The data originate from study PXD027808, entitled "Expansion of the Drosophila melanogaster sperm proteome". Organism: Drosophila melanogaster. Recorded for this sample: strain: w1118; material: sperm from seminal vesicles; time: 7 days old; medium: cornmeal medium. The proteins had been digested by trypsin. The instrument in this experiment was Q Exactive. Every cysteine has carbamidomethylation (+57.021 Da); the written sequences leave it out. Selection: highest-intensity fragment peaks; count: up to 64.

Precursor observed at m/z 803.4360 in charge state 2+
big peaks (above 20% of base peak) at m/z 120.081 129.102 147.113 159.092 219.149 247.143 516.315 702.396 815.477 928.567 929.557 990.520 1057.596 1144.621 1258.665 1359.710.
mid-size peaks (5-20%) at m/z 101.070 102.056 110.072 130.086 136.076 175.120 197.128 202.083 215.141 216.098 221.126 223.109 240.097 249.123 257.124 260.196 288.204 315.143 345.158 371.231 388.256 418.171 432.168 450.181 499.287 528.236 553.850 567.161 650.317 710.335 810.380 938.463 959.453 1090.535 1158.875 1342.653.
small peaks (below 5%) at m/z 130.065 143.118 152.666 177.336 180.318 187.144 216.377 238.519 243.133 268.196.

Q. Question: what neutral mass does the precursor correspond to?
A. 1604.857 Da, where the mass equals 2 times (m/z − 1.00728).

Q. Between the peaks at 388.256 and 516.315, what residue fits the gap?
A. The distance between the peaks is 128.059, which fits the residue mass of glutamine (Q), 128.059.

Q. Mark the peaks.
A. 101.070 (immonium Q), 102.056 (immonium E), 120.081 (immonium F), 129.102 (y1-H2O), 130.086 (y1-NH3), 147.113 (y1), 159.092 (immonium W), 202.083 (internal NS), 215.141 (internal EI-CO), 216.098 (internal TN), 219.149 (a2), 221.126 (internal FT-CO), 243.133 (internal EI), 247.143 (b2), 249.123 (internal FT), 257.124 (internal QQ), 260.196 (y2), 315.143 (internal WQ), 371.231 (y3-NH3), 388.256 (y3), 432.168 (internal TNSE), 499.287 (y4-NH3), 516.315 (y4), 702.396 (y5), 815.477 (y6), 928.567 (y7), 1057.596 (y8), 1090.535 (b9), 1144.621 (y9), 1258.665 (y10), 1359.710 (y11)

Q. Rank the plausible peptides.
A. VFTNSEILWQQIK
Reliability: 99%

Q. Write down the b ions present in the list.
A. b2 and b9.

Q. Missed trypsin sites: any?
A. Zero missed sites.

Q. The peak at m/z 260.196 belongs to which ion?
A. m/z 260.196 is labelled y2, which refers to the last 2 residues (IK), charge 1+.

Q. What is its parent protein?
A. Cytosol aminopeptidase (S-Lap1, Q9VSM6), residues 436 to 448 (not unique: other genes encoding it, 1).